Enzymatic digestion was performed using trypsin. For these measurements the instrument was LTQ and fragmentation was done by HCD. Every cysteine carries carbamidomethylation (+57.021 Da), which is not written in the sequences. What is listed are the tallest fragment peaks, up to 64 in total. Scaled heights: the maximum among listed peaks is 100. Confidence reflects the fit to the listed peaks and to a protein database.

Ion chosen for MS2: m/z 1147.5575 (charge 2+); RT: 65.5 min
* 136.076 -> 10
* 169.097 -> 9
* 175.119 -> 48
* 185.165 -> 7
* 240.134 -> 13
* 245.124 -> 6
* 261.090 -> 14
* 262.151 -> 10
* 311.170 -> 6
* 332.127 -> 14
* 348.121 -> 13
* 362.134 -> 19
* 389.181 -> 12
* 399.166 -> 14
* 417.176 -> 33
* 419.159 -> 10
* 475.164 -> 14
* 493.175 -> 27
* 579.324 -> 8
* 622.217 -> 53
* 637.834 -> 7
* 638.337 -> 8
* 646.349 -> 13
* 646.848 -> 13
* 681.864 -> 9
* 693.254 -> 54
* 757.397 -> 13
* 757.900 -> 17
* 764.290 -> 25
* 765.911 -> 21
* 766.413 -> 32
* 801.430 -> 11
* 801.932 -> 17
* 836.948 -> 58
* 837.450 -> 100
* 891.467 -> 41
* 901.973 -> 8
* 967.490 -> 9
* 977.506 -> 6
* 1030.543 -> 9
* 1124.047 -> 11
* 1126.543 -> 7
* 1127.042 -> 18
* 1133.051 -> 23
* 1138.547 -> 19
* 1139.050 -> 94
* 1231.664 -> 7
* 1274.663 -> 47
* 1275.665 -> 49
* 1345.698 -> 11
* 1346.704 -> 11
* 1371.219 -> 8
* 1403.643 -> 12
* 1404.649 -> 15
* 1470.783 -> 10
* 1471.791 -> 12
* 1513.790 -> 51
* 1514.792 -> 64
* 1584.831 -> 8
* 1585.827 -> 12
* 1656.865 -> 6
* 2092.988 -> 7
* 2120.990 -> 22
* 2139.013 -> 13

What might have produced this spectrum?
[Gln->pyro-Glu]-QYSMEAAPAAPFRPSQGFLSR (secure)

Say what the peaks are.
immonium Y (136.076) | int. AP (169.097) | y1 (175.119) | int. AAP (240.134) | y2-NH3 (245.124) | int. ME (261.090) | y2 (262.151) | int. AAPA (311.170) | int. MEA (332.127) | int. SME (348.121) | b3 (362.134) | int. SMEA (419.159) | b4-H2O (475.164) | b4 (493.175) | y5 (579.324) | b5 (622.217) | y11-NH3++ (637.834) | y11-NH3++ isotope (638.337) | y11++ (646.349) | y11++ isotope (646.848) | y12++ (681.864) | b6 (693.254) | y14-NH3++ (757.397) | y14-NH3++ isotope (757.900) | b7 (764.290) | y14++ (765.911) | y14++ isotope (766.413) | y15++ (801.430) | y15++ isotope (801.932) | y16++ (836.948) | y16++ isotope (837.450) | y8 (891.467) | y9-NH3 (1030.543) | p-H2O++ (1138.547) | p-NH3++ (1139.050) | y11-NH3 (1274.663) | y11-NH3 isotope (1275.665) | y12-NH3 (1345.698) | y12-NH3 isotope (1346.704) | b13 (1403.643) | b13 isotope (1404.649) | y14-NH3 (1513.790) | y14-NH3 isotope (1514.792) | y15-NH3 (1584.831) | y15-NH3 isotope (1585.827)

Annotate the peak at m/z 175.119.
Peak at m/z 175.119, assigned y1: the last residue (R), charge 1+.

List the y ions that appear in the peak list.
y1, y2, y5, y8, y11, y12, y14, y15 and y16.